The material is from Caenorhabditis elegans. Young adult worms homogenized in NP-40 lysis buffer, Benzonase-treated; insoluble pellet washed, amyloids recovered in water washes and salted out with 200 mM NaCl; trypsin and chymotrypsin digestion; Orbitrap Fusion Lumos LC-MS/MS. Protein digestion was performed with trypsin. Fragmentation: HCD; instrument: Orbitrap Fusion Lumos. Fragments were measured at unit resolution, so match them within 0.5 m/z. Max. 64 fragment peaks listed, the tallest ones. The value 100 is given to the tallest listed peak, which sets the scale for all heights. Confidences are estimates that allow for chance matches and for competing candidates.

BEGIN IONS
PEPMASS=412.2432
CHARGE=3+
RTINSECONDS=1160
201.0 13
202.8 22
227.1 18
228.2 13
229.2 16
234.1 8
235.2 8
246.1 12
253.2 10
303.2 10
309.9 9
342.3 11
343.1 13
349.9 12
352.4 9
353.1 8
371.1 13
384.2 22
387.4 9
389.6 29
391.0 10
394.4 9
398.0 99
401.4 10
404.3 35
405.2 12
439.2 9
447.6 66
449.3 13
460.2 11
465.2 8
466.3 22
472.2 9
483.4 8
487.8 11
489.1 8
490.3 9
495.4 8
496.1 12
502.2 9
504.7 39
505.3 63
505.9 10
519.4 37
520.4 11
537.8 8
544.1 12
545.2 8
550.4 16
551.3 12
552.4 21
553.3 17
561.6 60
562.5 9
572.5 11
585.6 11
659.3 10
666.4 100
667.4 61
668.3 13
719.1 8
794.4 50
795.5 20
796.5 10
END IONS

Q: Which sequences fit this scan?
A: LLDVKFDTKR
Estimated confidence: 99%
Lower-ranked matches: none

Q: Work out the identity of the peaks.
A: 303.2 -> y(2) | 404.3 -> y(3) | 202.8 -> y(3)^2 | 519.4 -> y(4) | 666.4 -> y(5) | 794.4 -> y(6) | 398.0 -> y(6)^2 | 447.6 -> y(7)^2 | 505.3 -> y(8)^2 | 561.6 -> y(9)^2 | 227.1 -> b(2) | 342.3 -> b(3) | 405.2 -> y(3)+i | 520.4 -> y(4)+i | 795.5 -> y(6)+i

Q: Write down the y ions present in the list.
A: y2, y3, y4, y5, y6, y7, y8 and y9.